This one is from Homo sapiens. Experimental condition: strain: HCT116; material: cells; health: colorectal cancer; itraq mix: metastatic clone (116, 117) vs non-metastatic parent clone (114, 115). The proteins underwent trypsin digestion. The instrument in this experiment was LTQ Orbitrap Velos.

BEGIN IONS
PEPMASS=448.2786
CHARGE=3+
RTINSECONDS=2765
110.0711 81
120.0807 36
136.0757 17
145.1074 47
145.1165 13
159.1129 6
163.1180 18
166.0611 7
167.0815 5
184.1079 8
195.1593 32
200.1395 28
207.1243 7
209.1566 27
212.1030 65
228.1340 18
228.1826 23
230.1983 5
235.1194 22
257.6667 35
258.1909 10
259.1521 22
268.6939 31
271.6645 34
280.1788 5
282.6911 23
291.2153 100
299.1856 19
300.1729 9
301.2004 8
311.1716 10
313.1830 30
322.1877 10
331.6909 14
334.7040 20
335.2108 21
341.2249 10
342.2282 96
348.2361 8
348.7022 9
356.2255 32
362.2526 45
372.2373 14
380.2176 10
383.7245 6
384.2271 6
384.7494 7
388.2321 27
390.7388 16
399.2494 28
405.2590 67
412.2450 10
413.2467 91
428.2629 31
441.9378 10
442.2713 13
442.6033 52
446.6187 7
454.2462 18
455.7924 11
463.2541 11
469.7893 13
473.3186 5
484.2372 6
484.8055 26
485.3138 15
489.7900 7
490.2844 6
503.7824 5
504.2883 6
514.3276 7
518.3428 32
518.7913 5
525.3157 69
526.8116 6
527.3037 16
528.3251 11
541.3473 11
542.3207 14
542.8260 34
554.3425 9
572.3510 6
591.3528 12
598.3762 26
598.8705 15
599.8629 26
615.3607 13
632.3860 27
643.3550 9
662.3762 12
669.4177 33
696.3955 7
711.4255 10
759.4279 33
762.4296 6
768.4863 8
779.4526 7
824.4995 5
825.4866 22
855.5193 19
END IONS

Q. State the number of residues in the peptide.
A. Peptide length = 7 residues.

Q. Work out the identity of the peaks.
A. 120.0807 (immonium F); 209.1566 (b1++); 282.6911 (b2++); 291.2153 (y1); 356.2255 (b3++); 388.2321 (y2-NH3); 405.2590 (y2); 413.2467 (b4++); 442.2713 (prec-H2O+++); 442.6033 (prec-NH3+++); 469.7893 (b5++); 518.3428 (y3); 526.8116 (b6++); 615.3607 (y4-NH3); 632.3860 (y4); 762.4296 (y5-NH3); 779.4526 (y5); 825.4866 (b4)

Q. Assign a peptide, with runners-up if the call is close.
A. [iTRAQ4plex]-K[iTRAQ4plex]FFNLNK[iTRAQ4plex]
Confidence: near certain

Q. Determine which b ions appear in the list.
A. b1, b2, b3, b4, b5 and b6.